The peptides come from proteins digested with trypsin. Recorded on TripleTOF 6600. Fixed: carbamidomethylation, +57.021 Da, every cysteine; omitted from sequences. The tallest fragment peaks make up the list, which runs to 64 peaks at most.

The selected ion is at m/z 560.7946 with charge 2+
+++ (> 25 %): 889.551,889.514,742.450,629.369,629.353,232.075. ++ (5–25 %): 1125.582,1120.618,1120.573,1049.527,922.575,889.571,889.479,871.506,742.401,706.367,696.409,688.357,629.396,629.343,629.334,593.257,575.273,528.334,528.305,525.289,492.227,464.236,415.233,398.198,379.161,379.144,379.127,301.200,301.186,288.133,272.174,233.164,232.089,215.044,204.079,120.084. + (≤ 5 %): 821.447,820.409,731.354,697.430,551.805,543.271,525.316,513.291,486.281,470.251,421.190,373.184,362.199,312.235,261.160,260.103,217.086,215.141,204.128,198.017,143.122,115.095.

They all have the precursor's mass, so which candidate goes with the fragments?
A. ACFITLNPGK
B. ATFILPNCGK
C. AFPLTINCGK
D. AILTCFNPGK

Final answer: A, ACFITLNPGK.

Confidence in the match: 0.99
Marked peaks: a2 at 204.079, IT internal at 215.141, b2 at 232.075, FI-CO internal at 233.164, FI internal at 261.160, y3 at 301.186, b3 at 379.144, y4-NH3 at 398.198, y4 at 415.233, CFI internal at 421.190, a4 at 464.236, b4 at 492.227, y5 at 528.305, b5-H2O at 575.273, y6 at 629.369, b6-H2O at 688.357, b6 at 706.367, y7 at 742.450, b7 at 820.409, y8-H2O at 871.506, y8 at 889.514, y9 at 1049.527